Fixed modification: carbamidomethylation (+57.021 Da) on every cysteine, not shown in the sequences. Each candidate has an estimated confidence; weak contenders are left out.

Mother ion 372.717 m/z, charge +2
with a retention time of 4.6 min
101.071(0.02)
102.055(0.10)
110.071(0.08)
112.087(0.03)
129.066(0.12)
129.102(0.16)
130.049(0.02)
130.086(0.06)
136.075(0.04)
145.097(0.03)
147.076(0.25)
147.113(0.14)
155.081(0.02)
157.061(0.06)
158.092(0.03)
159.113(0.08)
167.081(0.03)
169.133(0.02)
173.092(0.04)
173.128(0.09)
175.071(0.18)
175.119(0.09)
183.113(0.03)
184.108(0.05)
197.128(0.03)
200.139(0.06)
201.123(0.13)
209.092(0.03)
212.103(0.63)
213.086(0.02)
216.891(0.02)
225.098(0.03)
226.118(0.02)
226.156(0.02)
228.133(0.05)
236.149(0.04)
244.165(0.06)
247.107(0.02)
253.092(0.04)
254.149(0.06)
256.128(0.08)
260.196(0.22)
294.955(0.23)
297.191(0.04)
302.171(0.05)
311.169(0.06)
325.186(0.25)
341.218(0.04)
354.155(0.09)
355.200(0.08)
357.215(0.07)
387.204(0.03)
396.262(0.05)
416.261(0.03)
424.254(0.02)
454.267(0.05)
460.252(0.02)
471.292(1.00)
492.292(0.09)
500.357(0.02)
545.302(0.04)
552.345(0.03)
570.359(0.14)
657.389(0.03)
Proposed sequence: SSVPNLK 75%; or SSVPNIK 20%
Annotation (top candidate): 471.292 (y4); 325.186 (int PNL); 147.076 (a2); 260.196 (y2); 175.071 (b2); 129.102 (y1-H2O); 570.359 (y5); 147.113 (y1); 256.128 (b3-H2O); 357.215 (y3-NH3); 311.169 (int VPN); 157.061 (b2-H2O); 130.086 (y1-NH3); 454.267 (y4-NH3); 236.149 (y4++); 657.389 (y6); 424.254 (int VPNL)

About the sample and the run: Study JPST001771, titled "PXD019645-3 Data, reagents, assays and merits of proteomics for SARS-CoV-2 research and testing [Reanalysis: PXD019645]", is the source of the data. The sample: material: cells. The protein sample was treated with trypsin for digestion. These spectra were measured on Orbitrap Fusion Lumos.